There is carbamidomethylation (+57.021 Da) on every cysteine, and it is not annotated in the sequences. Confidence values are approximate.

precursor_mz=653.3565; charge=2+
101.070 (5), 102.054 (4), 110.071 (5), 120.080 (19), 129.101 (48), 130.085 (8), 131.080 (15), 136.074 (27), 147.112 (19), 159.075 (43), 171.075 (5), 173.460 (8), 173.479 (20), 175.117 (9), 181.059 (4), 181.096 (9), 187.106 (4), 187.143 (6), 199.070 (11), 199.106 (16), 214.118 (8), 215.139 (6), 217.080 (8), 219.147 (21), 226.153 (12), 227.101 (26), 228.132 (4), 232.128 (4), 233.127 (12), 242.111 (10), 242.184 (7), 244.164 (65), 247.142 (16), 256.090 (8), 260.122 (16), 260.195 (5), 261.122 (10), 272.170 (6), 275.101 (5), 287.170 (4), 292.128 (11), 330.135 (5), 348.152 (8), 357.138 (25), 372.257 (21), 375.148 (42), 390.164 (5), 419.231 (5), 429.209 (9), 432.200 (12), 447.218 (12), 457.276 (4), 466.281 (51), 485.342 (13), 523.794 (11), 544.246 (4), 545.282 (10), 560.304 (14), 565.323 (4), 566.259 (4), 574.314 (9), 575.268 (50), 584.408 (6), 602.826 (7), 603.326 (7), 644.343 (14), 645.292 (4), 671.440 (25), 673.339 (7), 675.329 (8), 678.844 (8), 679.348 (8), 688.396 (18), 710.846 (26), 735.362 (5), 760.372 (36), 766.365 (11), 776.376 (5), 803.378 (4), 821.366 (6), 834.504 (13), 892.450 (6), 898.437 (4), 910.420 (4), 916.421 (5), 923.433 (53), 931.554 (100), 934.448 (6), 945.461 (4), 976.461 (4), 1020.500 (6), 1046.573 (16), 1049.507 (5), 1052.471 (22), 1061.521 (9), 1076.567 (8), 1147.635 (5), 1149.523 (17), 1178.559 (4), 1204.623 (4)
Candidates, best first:
1. TGTDPYSVLKPK - 99%
Modifications: none | Elemental formula: C59H96N14O19 | Monoisotopic mass: 1304.6976 Da | Mass error: +0.6 ppm | Bond coverage: 11 of 11 | Measured neutral mass: 1304.698 Da
Identified fragments:
| m/z | ion |
|---|---|
| 129.101 | y1-H2O |
| 130.085 | y1-NH3 |
| 131.080 | a2 |
| 136.074 | imm. Y |
| 147.112 | y1 |
| 159.075 | b2 |
| 187.106 | int SV |
| 199.070 | int TD-H2O |
| 217.080 | int TD |
| 226.153 | y2-H2O |
| 232.128 | a3 |
| 233.127 | int PY-CO |
| 242.111 | b3-H2O |
| 242.184 | int LK |
| 244.164 | y2 |
| 260.122 | b3 |
| 261.122 | int PY |
| 348.152 | int PYS |
| 357.138 | b4-H2O |
| 372.257 | y3 |
| 375.148 | b4 |
| 447.218 | int PYSV |
| 457.276 | y8-H2O++ |
| 466.281 | y8++ |
| 485.342 | y4 |
| 523.794 | y9++ |
| 560.304 | int PYSVL |
| 574.314 | y10++ |
| 584.408 | y5 |
| 602.826 | y11++ |
| 603.326 | y11++ iso1 |
| 644.343 | parent-H2O++ |
| 671.440 | y6 |
| 688.396 | int PYSVLK |
| 821.366 | b8 |
| 834.504 | y7 |
| 931.554 | y8 |
| 934.448 | b9 |
| 1046.573 | y9 |
| 1147.635 | y10 |

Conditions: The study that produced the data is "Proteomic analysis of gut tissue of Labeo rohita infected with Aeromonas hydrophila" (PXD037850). Sampled organism(s): Labeo rohita. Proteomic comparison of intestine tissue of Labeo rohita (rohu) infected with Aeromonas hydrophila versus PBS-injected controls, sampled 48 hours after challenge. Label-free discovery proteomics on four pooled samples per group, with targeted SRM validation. Recorded for this sample: material: intestine tissue; treatment: vehicle (PBS injection); time: 48 hours post infection. Enzyme used for proteolysis: trypsin. MS/MS on Orbitrap Fusion, fragmentation by HCD.